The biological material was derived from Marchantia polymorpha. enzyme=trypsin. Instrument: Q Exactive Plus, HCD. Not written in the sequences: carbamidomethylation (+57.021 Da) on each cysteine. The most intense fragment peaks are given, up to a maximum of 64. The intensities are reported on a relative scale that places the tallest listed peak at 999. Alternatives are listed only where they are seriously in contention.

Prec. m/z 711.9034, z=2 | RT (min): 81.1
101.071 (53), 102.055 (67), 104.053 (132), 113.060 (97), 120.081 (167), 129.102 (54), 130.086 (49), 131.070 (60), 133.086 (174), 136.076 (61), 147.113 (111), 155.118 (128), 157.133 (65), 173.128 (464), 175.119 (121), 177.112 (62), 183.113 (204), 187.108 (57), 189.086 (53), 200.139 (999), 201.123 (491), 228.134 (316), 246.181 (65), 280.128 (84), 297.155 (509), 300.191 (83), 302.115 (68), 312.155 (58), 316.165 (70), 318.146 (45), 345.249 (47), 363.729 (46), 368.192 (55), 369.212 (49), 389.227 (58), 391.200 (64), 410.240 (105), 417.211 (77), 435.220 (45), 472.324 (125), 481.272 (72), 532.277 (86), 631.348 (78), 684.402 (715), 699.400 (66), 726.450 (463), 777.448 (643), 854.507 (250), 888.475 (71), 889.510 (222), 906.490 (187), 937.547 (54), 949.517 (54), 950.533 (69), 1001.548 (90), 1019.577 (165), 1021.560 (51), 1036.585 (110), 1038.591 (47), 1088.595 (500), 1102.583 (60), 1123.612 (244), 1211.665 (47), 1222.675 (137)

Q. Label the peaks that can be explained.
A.
120.081: Imm-F
129.102: y1-18
130.086: y1-17
136.076: Imm-Y
147.113: y1
173.128: a2
183.113: b2-18
201.123: b2
246.181: y2
297.155: int PAAG
300.191: b3
363.729: y8^2+
368.192: int PAAGA
369.212: b4-18
726.450: y8
889.510: y9
1036.585: y10
1123.612: y11
1222.675: y12

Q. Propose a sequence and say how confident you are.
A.
1. TVVSFYPAAGAIVK (0.99)

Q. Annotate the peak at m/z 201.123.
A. The peak at m/z 201.123 comes from b2, that is, the first 2 residues (TV), charge 1+.

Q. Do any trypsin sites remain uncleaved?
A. It has none.